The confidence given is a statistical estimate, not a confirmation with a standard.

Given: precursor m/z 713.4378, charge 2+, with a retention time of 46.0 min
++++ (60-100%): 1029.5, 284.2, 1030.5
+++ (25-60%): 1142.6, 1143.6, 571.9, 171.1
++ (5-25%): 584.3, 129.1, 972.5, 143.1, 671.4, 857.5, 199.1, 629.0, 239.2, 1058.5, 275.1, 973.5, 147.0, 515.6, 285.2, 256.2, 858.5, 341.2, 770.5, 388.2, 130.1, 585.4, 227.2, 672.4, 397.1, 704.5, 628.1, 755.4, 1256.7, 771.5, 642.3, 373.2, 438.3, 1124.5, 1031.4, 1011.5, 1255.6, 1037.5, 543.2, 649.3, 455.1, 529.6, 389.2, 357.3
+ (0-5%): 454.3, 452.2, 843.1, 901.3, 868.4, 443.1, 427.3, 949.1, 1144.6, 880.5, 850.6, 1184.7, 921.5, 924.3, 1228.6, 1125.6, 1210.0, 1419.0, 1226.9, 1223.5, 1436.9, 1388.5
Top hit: GIILGDSVSPVIKK, probability 0.99
Mods: none
Calculated mass: 1424.8603 Da
Mass error: +0.5 ppm
Matched intensity: 75%
Backbone bonds with an ion: 11 of 13
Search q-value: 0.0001
Precursor neutral mass: 1424.861 Da
Residues whose order the peaks leave open: G1-I2, P10-V11
Fragment assignments: y1-H2O 129.1, a2 143.1, y1 147.0, b2 171.1, a3 256.2, y2 275.1, b3 284.2, y3 388.2, b4 397.1, b5 454.3, y10++ 515.6, y11++ 571.9, y5 584.3, y5 13C 585.4, y6 671.4, y6 13C 672.4, p-H2O++ 704.5, b8 755.4, y7 770.5, y7 13C 771.5, y8 857.5, y8 13C 858.5, b10-H2O 921.5, y9 972.5, y9 13C 973.5, y10-H2O 1011.5, y10 1029.5, y10 13C 1030.5, y11-H2O 1124.5, y11 1142.6, y11 13C 1143.6, y12 1255.6

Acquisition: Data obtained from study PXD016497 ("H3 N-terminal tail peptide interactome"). Species: Xenopus laevis. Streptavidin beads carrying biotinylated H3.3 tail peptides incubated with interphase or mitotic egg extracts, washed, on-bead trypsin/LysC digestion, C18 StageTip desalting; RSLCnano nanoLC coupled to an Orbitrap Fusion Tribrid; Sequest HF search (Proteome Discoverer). Recorded for this sample: material: egg extract; extract: biotinylated H3.3 N-terminal tail peptide pull-down, streptavidin beads. Protein cleavage by trypsin. The fragments were produced by HCD. Fragments were measured at unit resolution, so match them within 0.5 m/z.